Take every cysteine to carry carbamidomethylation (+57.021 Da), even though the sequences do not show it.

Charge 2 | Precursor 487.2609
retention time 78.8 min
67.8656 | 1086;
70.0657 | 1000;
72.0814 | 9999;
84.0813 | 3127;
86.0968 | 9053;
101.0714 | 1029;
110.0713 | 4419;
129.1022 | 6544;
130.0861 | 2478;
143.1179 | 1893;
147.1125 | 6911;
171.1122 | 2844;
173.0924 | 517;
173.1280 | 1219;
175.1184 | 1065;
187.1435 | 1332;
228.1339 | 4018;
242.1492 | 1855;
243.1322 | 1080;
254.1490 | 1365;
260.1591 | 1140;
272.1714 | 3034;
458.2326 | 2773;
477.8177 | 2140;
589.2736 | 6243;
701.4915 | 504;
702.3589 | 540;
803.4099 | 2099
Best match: VATLMGEPR
Match probability: 0.99
PTMs: none
Chemical formula: C41H72N12O13S
Error: +1.0 ppm
Bond coverage: 5 of 8
From protein: D-2-hydroxyglutarate dehydrogenase (ydiJ, Q88EH0)
Protein's organism: Pseudomonas putida
Precursor neutral mass: 972.507 Da
Interpreted peaks: 70.0657 [P immonium], 72.0814 [V immonium], 86.0968 [L/I immonium], 143.1179 [a2], 171.1122 [b2], 173.0924 [internal AT], 175.1184 [y1], 254.1490 [b3-H2O], 272.1714 [y2], 458.2326 [y4], 589.2736 [y5], 803.4099 [y7]

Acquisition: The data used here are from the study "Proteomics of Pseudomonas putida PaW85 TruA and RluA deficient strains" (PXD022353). The sample analysed here came from Pseudomonas putida KT2440. Experimental condition: strain: PaW85 (KT2440 isogenic); material: whole cells; genotype: wild type; medium: M9 glucose + casamino acids; time: mid-log phase. The digestion used trypsin. Which instrument? LTQ Orbitrap XL.